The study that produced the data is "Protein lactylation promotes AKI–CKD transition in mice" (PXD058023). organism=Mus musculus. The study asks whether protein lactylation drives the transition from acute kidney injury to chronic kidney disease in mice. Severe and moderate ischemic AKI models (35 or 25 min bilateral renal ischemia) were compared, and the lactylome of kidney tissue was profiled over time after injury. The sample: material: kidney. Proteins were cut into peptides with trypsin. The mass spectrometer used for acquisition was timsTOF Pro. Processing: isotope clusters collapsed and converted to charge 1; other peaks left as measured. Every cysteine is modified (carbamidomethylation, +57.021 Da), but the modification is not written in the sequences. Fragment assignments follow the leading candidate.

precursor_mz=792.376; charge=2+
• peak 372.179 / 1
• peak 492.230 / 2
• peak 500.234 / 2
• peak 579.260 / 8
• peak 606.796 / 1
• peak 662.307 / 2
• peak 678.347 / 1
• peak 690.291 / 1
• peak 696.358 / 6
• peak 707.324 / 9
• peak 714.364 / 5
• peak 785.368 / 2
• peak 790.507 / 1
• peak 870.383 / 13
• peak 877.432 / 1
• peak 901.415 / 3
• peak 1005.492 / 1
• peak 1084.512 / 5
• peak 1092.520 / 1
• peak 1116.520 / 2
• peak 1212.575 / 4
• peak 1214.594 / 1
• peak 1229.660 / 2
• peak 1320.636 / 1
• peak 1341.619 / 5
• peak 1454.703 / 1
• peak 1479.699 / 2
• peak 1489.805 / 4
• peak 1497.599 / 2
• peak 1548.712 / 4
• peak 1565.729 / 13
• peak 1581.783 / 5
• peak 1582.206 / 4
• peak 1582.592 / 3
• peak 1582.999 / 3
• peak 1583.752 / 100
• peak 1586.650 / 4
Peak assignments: 492.23 y4 | 579.26 y5 | 707.32 y6 | 870.38 y7 | 1084.51 y8 | 1212.58 y9 | 606.80 y9^2+ | 1341.62 y10 | 1454.70 y11 | 372.18 b3 | 500.23 b4 | 714.36 b5 | 877.43 b6 | 1005.49 b7 | 1092.52 b8 | 690.29 y6-17 | 662.31 y10-18^2+ | 696.36 b5-18 | 1583.75 precursor
Potential peptides:
- ELEQK(hib)YQSSEEK [90%]
Modified residues: hydroxyisobutyrylation on K5 | Chemical formula: C67H106N16O28 | Monoisotopic mass: 1582.7362 Da | Backbone bonds with an ion: 8 of 11 | Protein match: Shootin-1 (Shtn1, Q8K2Q9) | Measured neutral mass: 1582.737 Da | Order taken from the database: S9-K12